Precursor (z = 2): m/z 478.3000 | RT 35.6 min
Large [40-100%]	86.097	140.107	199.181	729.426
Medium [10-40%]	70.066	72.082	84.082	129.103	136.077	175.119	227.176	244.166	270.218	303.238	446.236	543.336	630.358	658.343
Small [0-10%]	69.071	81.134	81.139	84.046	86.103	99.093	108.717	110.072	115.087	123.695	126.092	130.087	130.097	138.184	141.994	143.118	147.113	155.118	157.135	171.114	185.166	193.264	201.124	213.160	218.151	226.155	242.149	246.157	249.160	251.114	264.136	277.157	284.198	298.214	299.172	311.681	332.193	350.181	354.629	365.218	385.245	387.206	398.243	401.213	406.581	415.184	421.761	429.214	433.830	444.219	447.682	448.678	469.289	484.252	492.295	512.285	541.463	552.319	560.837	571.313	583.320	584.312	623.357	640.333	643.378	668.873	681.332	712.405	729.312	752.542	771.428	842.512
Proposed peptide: IIVK(prop)NNAK [highly likely]
Elemental formula: C43H78N12O12 | Bond coverage: 7 of 7 | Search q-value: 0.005 | Residues the ladder does not order: none
Interpreted peaks: y(1) = 147.113; y(2) = 218.151; y(3) = 332.193; y(4) = 446.236; y(5) = 630.358; y(6) = 729.426; y(6)++ = 365.218; y(7) = 842.512; y(7)++ = 421.761; b(2) = 227.176; y(1)-H2O = 129.103; y(1)-NH3 = 130.087; y(2)-NH3 = 201.124; y(4)-NH3 = 429.214; y(6)-NH3 = 712.405; a(2) = 199.181; internal-IV-CO = 185.166; internal-IV = 213.160; internal-VK(prop) = 284.198; internal-K(prop)N = 299.172; internal-VK(prop)N = 398.243; internal-K(prop)NNA = 484.252; internal-VK(prop)NN = 512.285; imm V = 72.082; imm K-NH3 = 84.082; imm L/I = 86.097

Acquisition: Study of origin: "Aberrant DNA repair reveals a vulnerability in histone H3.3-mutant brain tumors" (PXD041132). Sample organism: Homo sapiens. Conditions of this sample: strain: U2OS; material: cells (histone gel bands from total extract). The proteins underwent trypsin digestion. MS2 spectra: HCD, acquired on Q Exactive HF.